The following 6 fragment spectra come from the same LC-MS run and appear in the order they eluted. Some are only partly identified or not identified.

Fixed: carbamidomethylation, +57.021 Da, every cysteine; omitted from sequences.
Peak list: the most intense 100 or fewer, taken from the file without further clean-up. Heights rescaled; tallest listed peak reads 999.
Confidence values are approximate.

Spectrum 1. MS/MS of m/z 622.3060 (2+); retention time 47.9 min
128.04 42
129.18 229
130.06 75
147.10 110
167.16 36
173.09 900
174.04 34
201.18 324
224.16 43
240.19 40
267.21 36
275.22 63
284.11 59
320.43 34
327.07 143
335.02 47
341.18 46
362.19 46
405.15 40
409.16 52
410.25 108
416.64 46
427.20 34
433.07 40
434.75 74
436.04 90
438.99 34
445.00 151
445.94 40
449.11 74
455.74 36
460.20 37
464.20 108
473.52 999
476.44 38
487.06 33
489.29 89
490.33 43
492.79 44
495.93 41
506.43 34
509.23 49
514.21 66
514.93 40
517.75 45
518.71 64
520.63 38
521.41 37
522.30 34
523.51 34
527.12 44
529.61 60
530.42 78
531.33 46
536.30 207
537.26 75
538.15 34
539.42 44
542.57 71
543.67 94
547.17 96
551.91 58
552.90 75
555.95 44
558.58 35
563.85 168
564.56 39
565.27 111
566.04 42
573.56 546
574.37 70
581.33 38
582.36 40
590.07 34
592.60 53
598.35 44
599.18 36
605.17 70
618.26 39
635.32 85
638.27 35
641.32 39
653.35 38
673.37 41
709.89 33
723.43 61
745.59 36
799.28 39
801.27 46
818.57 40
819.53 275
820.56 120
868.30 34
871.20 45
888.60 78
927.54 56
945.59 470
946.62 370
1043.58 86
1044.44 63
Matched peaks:
ion	m/z
y1 +K	147.10
y2 +K	275.22
y5 +SSS	536.30
y6 +V	635.32
y8 +PS	819.53
y8^2	410.25
y10 +GS[Phospho]	1043.58
b2 +SL	201.18
y1-H2O	129.18
y9-H3PO4^2	445.00
y10-H3PO4	945.59
y10-H3PO4^2	473.52
b3-H2O	240.19
b4-H3PO4	327.07
a2	173.09
p-H3PO4^2	573.56
y5 iso1	537.26
y8 iso1	820.56
y10 iso1	1044.44
Shortlist:
1) SLGS[Phospho]PSVSSSKK (almost certain, 99%)
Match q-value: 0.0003; Protein: Serine/threonine-protein kinase PTK2/STK2 (PTK2, P47116); Order not fixed by the main ion series: S1-L2, G3-S4, P5-S6

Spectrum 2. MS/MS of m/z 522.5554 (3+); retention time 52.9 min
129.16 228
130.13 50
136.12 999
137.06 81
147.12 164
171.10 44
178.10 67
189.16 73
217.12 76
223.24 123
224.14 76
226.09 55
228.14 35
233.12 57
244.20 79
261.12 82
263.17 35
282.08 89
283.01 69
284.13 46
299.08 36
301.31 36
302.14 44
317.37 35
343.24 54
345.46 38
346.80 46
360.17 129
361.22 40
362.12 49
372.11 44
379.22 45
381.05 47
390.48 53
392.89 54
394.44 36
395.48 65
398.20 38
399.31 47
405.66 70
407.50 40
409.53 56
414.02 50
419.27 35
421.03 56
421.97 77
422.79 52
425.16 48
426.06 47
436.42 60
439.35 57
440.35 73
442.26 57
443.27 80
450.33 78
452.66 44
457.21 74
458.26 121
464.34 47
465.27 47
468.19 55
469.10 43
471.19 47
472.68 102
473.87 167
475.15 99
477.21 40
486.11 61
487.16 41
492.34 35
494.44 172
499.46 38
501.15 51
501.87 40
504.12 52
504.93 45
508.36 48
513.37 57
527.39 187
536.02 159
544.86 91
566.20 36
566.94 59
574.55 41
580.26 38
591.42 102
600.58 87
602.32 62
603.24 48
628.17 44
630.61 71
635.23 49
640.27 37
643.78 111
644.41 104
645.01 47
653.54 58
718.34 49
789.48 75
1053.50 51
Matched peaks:
ion	m/z
y1 +K	147.12
y2 +N	261.12
y3 +V	360.17
y4 +D	475.15
y6 +DK	718.34
y7 +A	789.48
y1-H2O	129.16
y4-NH3	458.26
y9-H3PO4^2	494.44
y10-H3PO4^2	544.86
b11-H2O^2	644.41
a2	223.24
immonium Y	136.12
y3 iso1	361.22
Shortlist:
1) YSETS[Phospho]EADKDVNK (about even, 55%)
2) YS[Phospho]ETSEADKDVNK (less likely, 30%)
3) YSET[Phospho]SEADKDVNK (less likely, 10%)
The doubt is over which residue is modified.
Protein: Pescadillo homolog (NOP7, P53261)

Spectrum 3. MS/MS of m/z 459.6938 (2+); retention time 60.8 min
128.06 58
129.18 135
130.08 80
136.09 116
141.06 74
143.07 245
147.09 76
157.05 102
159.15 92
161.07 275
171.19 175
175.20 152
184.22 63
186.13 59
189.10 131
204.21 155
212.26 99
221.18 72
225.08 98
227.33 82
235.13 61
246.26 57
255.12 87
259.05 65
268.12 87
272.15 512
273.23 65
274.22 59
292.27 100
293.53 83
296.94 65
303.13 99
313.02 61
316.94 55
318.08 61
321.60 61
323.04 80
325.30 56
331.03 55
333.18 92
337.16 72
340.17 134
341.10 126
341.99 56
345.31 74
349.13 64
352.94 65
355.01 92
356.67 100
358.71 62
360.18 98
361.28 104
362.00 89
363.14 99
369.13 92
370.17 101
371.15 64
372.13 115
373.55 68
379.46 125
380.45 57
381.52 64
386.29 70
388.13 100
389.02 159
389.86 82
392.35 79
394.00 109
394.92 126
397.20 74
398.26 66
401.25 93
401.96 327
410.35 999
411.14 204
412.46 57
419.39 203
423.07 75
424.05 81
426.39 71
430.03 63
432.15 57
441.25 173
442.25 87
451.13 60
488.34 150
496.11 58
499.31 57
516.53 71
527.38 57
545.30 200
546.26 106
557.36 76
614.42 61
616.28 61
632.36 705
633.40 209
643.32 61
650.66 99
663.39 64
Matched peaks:
ion	m/z
y1 +R	175.20
y2 +P	272.15
y5 +GFS[Phospho]	643.32
b2 +ST	189.10
b4 +SG	333.18
y4-H3PO4	488.34
y5-H3PO4	545.30
y6-H3PO4	632.36
b2-H2O	171.19
a2	161.07
p-H3PO4^2	410.35
y6-H3PO4 iso1	633.40
Shortlist:
1) STSGFS[Phospho]PR (highly likely, 95%)
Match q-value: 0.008; Protein: Negative regulator of sporulation MDS3 (MDS3, P53094); Order not fixed by the main ion series: S1-T2, F5-S6

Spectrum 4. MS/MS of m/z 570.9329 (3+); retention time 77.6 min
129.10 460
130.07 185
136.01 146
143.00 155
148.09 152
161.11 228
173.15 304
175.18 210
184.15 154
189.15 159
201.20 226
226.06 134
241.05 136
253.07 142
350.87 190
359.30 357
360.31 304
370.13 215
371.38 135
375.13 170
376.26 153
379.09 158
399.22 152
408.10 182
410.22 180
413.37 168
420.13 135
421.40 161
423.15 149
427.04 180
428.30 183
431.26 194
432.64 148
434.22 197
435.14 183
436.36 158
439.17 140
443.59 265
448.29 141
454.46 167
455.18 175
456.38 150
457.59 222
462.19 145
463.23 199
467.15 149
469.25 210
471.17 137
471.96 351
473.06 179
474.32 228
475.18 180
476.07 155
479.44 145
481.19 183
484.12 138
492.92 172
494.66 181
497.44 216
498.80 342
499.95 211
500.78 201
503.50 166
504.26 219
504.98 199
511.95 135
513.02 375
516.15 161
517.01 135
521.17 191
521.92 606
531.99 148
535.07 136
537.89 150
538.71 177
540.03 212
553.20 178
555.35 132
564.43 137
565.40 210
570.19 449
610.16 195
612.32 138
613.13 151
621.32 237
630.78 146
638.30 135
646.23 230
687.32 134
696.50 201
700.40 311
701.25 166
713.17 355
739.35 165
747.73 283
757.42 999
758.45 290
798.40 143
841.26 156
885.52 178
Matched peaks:
ion	m/z
y1 +R	175.18
y3 +LA	359.30
y4 +D	474.32
y6 +PE	700.40
y7 +G	757.42
y8 +K	885.52
y10^2 +EL	564.43
y11^2 +N	621.32
b2 +TS	189.15
b6	713.17
a2	161.11
y6 iso1	701.25
y7 iso1	758.45
Shortlist:
1) TSS[Phospho]NNELKGPEDLAR (more likely than not, 70%)
2) TS[Phospho]SNNELKGPEDLAR (less likely, 15%)
3) T[Phospho]SSNNELKGPEDLAR (less likely, 10%)
The doubt is over which residue is modified.
Protein: 66 kDa U4/U6.U5 small nuclear ribonucleoprotein component (SNU66, Q12420)

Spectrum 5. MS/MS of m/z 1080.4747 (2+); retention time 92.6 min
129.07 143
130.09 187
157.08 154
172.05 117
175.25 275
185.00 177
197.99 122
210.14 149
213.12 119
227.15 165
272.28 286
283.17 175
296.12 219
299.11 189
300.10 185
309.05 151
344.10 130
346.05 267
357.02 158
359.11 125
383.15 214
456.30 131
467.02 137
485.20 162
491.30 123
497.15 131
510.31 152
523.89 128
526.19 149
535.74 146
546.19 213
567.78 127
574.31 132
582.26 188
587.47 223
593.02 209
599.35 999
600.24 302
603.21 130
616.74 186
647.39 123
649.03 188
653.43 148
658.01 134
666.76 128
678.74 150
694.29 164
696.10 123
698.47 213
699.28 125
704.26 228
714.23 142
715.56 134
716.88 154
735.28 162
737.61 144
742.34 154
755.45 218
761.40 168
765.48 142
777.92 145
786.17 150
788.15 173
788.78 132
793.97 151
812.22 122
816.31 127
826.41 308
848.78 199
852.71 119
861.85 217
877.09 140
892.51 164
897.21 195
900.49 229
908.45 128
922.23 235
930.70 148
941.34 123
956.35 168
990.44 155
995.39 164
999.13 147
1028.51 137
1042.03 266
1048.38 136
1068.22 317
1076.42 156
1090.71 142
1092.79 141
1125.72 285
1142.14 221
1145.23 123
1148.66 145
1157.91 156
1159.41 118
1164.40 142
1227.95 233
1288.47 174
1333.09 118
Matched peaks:
ion	m/z
y5	599.35
y6 +V	698.47
y7 +G	755.45
y8 +A	826.41
y1 or a2	175.25
y5 iso1	600.24
Shortlist:
1) TTSVSGPSGYS[Phospho]DDAGVPNVNR (about even, 45%)
2) TTSVSGPS[Phospho]GYSDDAGVPNVNR (less likely, 20%)
3) TT[Phospho]SVSGPSGYSDDAGVPNVNR (less likely, 10%)
4) T[Phospho]TSVSGPSGYSDDAGVPNVNR (less likely, 5%)
The doubt is over which residue is modified.

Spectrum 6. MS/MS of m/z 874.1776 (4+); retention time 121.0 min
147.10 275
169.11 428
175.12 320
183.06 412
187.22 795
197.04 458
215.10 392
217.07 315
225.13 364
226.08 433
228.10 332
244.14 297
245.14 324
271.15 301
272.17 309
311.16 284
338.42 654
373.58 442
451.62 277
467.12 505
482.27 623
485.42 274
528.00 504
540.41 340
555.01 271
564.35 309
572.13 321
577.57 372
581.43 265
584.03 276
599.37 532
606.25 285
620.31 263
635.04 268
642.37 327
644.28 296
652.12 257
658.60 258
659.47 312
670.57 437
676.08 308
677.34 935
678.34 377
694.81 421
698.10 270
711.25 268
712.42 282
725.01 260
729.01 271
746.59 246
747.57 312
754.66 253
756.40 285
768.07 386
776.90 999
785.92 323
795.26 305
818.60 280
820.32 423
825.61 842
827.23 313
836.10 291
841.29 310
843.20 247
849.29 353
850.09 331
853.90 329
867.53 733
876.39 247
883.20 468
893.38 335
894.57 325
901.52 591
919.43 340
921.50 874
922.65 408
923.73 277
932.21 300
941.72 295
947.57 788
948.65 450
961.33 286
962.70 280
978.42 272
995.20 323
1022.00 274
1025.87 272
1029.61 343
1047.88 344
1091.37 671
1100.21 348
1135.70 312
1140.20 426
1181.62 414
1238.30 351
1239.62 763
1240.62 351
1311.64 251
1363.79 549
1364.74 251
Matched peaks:
ion	m/z
y1 +R	175.12
y2 +P	272.17
y4 +PL	482.27
y7 +HPS[Phospho]	883.20
y15^2	876.39
b2 +SH	225.13
b4 +LE	467.12
b5 +P	564.35
b6 +I	677.34
b8 +PF	921.50
y23-H3PO4^2	1311.64
b7-H2O	756.40
a2	197.04
b6 iso1	678.34
Shortlist:
1) SHLEPIPFPVSS[Phospho]IEETPTANDIRHPS[Phospho]PLPR (about even, 45%)
2) SHLEPIPFPVSSIEET[Phospho]PTANDIRHPS[Phospho]PLPR (about even, 45%)
3) SHLEPIPFPVS[Phospho]SIEETPTANDIRHPS[Phospho]PLPR (less likely, 5%)
The doubt is over which residue is modified.
Protein: Serine/threonine-protein kinase RIM15 (RIM15, P43565)

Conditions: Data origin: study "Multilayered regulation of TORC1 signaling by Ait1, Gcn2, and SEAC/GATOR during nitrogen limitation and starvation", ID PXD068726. The sample comes from Saccharomyces cerevisiae. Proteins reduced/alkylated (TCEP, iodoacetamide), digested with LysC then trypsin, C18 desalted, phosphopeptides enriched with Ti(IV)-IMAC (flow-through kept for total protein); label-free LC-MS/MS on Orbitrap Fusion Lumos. Proteins were cut into peptides with trypsin. These spectra were measured on Orbitrap Fusion Lumos. Fragment masses are of low resolution, good to about 0.5 m/z.